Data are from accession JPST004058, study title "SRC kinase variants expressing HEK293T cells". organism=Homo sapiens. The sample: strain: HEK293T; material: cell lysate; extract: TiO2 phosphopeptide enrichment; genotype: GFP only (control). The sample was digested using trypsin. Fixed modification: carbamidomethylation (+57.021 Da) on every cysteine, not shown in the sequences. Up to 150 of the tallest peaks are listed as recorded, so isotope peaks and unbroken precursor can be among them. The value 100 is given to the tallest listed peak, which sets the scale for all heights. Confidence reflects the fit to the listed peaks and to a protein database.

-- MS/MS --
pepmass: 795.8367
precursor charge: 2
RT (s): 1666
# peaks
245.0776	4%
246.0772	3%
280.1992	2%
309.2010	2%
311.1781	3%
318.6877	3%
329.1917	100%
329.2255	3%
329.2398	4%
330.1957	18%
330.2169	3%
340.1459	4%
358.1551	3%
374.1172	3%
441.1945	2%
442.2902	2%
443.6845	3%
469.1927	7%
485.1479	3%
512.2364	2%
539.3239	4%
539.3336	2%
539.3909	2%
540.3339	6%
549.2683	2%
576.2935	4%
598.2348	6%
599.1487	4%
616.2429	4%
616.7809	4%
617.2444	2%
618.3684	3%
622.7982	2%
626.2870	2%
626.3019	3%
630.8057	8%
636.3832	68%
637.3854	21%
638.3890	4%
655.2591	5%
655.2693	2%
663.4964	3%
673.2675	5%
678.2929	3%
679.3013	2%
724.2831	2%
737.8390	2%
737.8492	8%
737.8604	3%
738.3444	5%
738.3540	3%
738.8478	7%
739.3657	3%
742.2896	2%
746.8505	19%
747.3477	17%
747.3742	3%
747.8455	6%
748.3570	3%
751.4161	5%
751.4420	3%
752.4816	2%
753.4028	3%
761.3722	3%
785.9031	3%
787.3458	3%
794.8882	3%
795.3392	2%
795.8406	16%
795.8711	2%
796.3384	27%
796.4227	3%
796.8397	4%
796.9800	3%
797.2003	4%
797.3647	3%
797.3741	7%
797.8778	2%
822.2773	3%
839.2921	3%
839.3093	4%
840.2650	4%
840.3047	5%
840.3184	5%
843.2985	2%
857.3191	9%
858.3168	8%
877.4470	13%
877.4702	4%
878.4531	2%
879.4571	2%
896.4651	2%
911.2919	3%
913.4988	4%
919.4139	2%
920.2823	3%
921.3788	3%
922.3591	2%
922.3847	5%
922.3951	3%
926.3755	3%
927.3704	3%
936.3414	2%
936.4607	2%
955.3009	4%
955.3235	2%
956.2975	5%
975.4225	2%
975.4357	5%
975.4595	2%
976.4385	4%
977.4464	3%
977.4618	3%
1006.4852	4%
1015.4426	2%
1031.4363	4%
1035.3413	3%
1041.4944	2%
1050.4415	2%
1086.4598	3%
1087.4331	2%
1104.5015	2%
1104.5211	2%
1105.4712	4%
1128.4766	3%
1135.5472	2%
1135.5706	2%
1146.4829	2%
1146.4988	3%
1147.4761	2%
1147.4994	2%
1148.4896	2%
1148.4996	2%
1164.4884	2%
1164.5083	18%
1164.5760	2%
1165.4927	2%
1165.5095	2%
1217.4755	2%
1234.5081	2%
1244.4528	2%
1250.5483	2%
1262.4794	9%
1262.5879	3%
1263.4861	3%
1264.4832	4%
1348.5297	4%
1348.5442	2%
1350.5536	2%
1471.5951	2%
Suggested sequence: ELDEEGS[+79.9663]DPPLPGR
Confidence: 99%
Modified residues: phosphorylation on S7; Elemental formula: C63H100N17O29P; Calculated mass: 1589.6610 Da; Precursor mass error: -1.4 ppm; Explained intensity: 60%; Bond coverage: 8 of 13; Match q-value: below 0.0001; Organism: Homo sapiens
Annotated peaks: 245.0776 (internal-DE) | 329.1917 (y3) | 330.1957 (y3 isotope) | 340.1459 (b3-H2O) | 358.1551 (b3) | 374.1172 (internal-DEE) | 469.1927 (b4-H2O) | 539.3336 (y5) | 598.2348 (b5-H2O) | 616.2429 (b5) | 617.2444 (b5 isotope) | 636.3832 (y6) | 637.3854 (y6 isotope) | 638.3890 (y6 2nd isotope) | 655.2591 (b6-H2O) | 673.2675 (b6) | 742.2896 (b7-H3PO4) | 746.8505 (precursor-H3PO4 2+) | 747.3477 (precursor-H3PO4 2+ isotope) | 747.8455 (precursor-H3PO4 2+ 2nd isotope) | 751.4161 (y7) | 795.8406 (precursor 2+) | 796.3384 (precursor 2+ isotope) | 796.8397 (precursor 2+ 2nd isotope) | 840.2650 (b7) | 857.3191 (b8-H3PO4) | 858.3168 (b8-H3PO4 isotope) | 877.4470 (y9-H3PO4) | 878.4531 (y9-H3PO4 isotope) | 879.4571 (y9-H3PO4 2nd isotope) | 955.3009 (b8) | 975.4357 (y9) | 976.4385 (y9 isotope) | 977.4464 (y9 2nd isotope) | 1006.4852 (y10-H3PO4) | 1086.4598 (y10-H2O) | 1087.4331 (y10-NH3) | 1135.5472 (y11-H3PO4) | 1164.5083 (b11-H3PO4) | 1165.5095 (b11-H3PO4 isotope) | 1244.4528 (b11-H2O) | 1250.5483 (y12-H3PO4) | 1262.4794 (b11) | 1263.4861 (b11 isotope) | 1264.4832 (b11 2nd isotope) | 1348.5297 (y12)